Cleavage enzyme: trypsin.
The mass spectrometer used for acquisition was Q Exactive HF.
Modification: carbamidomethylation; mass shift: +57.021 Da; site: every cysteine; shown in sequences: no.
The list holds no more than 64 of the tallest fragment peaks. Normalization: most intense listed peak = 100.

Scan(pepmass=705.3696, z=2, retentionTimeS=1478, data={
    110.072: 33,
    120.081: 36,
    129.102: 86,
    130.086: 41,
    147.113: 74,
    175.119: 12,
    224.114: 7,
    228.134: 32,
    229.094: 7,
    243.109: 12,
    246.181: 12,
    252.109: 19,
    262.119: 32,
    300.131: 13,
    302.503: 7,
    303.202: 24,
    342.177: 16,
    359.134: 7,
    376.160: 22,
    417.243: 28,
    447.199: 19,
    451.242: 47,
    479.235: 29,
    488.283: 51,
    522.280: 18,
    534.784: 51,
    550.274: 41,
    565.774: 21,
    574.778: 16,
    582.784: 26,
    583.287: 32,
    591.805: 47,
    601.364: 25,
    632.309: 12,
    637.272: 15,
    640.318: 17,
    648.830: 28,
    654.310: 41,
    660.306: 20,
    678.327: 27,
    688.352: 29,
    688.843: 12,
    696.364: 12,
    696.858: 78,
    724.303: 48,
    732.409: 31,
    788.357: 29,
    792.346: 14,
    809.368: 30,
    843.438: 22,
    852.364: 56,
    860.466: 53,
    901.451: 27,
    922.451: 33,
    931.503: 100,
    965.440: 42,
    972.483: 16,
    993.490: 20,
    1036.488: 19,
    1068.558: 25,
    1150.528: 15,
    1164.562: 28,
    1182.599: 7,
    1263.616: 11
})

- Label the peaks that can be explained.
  {"110.072": "imm(H)", "129.102": "y1-H2O", "130.086": "y1-NH3", "147.113": "y1", "224.114": "int. NH-CO", "228.134": "b2", "229.094": "int. NN", "243.109": "int. ANG", "246.181": "y2", "252.109": "int. NH", "303.202": "y3", "342.177": "b3", "417.243": "y4", "451.242": "a4", "479.235": "b4", "488.283": "y5", "522.280": "a5", "534.784": "y10(2+)", "550.274": "b5", "582.784": "b11(2+)", "583.287": "y11-NH3(2+)", "591.805": "y11(2+)", "601.364": "y6", "632.309": "b12(2+)", "640.318": "y12-NH3(2+)", "648.830": "y12(2+)", "678.327": "b6", "696.364": "precursor-H2O(2+)", "696.858": "precursor-NH3(2+)", "732.409": "y7", "792.346": "b7-NH3", "809.368": "b7", "843.438": "y8-NH3", "860.466": "y8", "922.451": "b8", "931.503": "y9", "993.490": "b9", "1068.558": "y10", "1164.562": "b11", "1182.599": "y11", "1263.616": "b12"}

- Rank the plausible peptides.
  1. LNNHAQMIANGVK [0.99]

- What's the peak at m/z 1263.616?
  The annotation at m/z 1263.616 is b12, which stands for the first 12 residues (LNNHAQMIANGV), charge 1+.

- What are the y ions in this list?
  y1, y2, y3, y4, y5, y6, y7, y8, y9, y10, y11 and y12.

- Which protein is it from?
  Apolipophorins (100120378, A0A7M7G5E8), residues 1398 to 1410.

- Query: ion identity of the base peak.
  The ion at m/z 931.503 is y9, corresponding to the last 9 residues (AQMIANGVK), charge 1+.